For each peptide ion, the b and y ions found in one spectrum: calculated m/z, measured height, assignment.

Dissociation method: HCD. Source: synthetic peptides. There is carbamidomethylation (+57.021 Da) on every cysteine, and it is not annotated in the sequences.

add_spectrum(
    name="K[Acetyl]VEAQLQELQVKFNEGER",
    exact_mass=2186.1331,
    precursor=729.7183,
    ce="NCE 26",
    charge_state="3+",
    masses=np.array([175.119, 270.181, 399.224, 470.261, 610.325, 674.846, 711.404, 738.876, 751.337, 795.418, 859.447, 879.432, 894.966, 959.487, 968.505, 978.500, 1009.021, 1106.559, 1219.643, 1348.686]),
    heights=np.array([2, 16, 8, 3, 1, 4, 3, 8, 5, 14, 12, 5, 25, 100, 1, 3, 14, 3, 3, 1]),
    annotation=["y1", "b2", "b3", "b4", "y10^2", "y11^2", "b6", "y12^2", "y6", "y13^2", "y14^2", "y7", "y15^2", "y16^2", "b8", "y8", "y17^2", "y9", "y10", "y11"]
)

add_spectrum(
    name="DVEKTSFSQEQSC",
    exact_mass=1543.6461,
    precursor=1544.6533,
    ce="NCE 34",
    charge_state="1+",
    masses=np.array([179.048, 215.103, 266.081, 344.145, 394.139, 472.240, 523.182, 573.288, 651.240, 660.320, 738.272, 807.388, 885.341, 894.420, 972.373, 1022.479, 1073.420, 1151.521, 1201.515, 1279.580, 1330.558, 1366.612]),
    heights=np.array([21, 40, 35, 51, 28, 35, 17, 100, 11, 56, 21, 48, 14, 23, 12, 33, 12, 41, 33, 28, 20, 13]),
    annotation=["y1", "b2", "y2", "b3", "y3", "b4", "y4", "b5", "y5", "b6", "y6", "b7", "y7", "b8", "y8", "b9", "y9", "b10", "y10", "b11", "y11", "b12"]
)

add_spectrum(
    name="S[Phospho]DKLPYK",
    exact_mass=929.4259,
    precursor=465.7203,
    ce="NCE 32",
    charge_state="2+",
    masses=np.array([147.113, 310.176, 324.708, 382.221, 407.229, 411.128, 520.313, 524.212, 621.264, 648.408, 763.435]),
    heights=np.array([49, 26, 10, 6, 100, 3, 78, 6, 1, 7, 2]),
    annotation=["y1", "y2", "y5^2", "y6^2", "y3", "b3", "y4", "b4", "b5", "y5", "y6"]
)

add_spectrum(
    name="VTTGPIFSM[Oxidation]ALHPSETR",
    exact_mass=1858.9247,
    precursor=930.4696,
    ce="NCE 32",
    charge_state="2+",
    masses=np.array([175.119, 201.123, 276.167, 359.193, 405.209, 492.241, 529.258, 569.329, 572.774, 589.294, 646.309, 716.398, 726.353, 728.369, 751.377, 779.888, 830.412, 839.437, 880.935, 910.474, 1021.502, 1057.510, 1134.586, 1144.542, 1271.645, 1291.610, 1404.694, 1501.747, 1558.768, 1659.816]),
    heights=np.array([5, 5, 19, 2, 3, 5, 1, 3, 2, 100, 6, 2, 40, 2, 11, 10, 8, 12, 4, 14, 2, 6, 1, 17, 6, 13, 2, 3, 2, 1]),
    annotation=["y1", "b2", "y2", "b4", "y3", "y4", "y9^2", "b6", "y10^2", "y5", "y11^2", "b7", "y6", "b14^2", "y13^2", "y14^2", "y15^2", "y7", "y16^2", "y8", "b10", "y9", "b11", "y10", "b12", "y11", "y12", "y13", "y14", "y15"]
)